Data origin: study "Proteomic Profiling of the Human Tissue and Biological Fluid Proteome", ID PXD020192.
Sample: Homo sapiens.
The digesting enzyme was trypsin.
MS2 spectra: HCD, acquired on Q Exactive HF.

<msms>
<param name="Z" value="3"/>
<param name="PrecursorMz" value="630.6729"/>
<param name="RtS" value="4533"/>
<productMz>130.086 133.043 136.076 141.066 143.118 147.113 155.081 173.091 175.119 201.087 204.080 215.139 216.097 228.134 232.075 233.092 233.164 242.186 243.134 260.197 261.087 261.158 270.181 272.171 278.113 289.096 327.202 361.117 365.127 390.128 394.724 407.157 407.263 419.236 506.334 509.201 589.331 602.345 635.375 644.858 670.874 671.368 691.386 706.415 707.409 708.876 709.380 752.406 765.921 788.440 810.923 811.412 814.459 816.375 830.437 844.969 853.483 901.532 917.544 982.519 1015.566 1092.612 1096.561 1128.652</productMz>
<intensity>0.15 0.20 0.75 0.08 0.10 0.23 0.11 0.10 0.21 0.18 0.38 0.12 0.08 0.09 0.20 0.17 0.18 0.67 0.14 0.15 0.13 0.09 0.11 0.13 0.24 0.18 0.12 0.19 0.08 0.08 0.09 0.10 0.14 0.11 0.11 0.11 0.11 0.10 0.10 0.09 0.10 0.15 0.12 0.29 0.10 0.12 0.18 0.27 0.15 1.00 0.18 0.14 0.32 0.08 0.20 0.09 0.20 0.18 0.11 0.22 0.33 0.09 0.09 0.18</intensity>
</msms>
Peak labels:
175.119: y1
272.171: y2
419.236: y3
691.386: y6
788.440: y7
394.724: y7²⁺
901.532: y8
1015.566: y9
1128.652: y10
708.876: y12²⁺
810.923: y14²⁺
270.181: b2
327.202: b3
242.186: a2
365.127: int. GFC[Carbamidomethyl]
133.043: Imm-C(cam)
709.380: y12²⁺ isotope
Sequences that fit: {"[Carbamidomethyl]-VLGFC[Carbamidomethyl]QLNLPSGKFPR": "more likely than not"}